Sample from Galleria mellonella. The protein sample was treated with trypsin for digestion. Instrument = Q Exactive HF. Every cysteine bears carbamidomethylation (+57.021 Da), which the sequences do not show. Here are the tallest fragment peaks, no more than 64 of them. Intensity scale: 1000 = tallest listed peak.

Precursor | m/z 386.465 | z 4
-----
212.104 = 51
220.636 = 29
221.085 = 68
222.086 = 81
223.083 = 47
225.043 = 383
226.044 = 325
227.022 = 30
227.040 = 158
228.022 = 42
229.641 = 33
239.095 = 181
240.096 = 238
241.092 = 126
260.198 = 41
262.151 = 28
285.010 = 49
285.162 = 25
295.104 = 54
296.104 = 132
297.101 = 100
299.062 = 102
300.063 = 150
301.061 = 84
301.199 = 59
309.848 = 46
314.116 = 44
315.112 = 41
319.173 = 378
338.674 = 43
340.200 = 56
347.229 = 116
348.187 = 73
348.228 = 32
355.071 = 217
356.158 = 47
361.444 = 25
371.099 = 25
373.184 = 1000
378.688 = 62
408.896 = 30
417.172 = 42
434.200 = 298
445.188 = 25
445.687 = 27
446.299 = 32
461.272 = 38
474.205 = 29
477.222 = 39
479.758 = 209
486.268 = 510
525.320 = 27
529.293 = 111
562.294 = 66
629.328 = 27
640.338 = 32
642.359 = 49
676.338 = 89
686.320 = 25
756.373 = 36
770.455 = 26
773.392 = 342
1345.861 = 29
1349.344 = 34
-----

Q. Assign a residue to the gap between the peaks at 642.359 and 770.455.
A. Measured gap 128.096 versus residue mass 128.095: a match to lysine (K).

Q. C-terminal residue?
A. Arginine, symbol R.

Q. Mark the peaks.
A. 262.151 y2 +SR | 319.173 y3 +G | 434.200 y4 +N(+0.98) | 562.294 y5 +K | 676.338 y6 +N | 338.674 y6(2+) | 773.392 y7 +P | 479.758 y9(2+) +GK | 529.293 y10(2+) +V | 373.184 b3 +RTD | 486.268 b4 +I | 642.359 b6 +VG | 770.455 b7 +K | 408.896 b11(3+) | 417.172 y4-NH3 | 378.688 y7-NH3(2+) | 356.158 b3-NH3 | 212.104 internal-PN | 340.200 internal-KPN

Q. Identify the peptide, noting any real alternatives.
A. RTDIVGKPNKN(+0.98)GSR (confident, 99%)

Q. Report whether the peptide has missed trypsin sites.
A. 2, namely after R1 and K10.

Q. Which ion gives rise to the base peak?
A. mz=373.184; ion=b3; description=the first 3 residues (RTD), charge 1+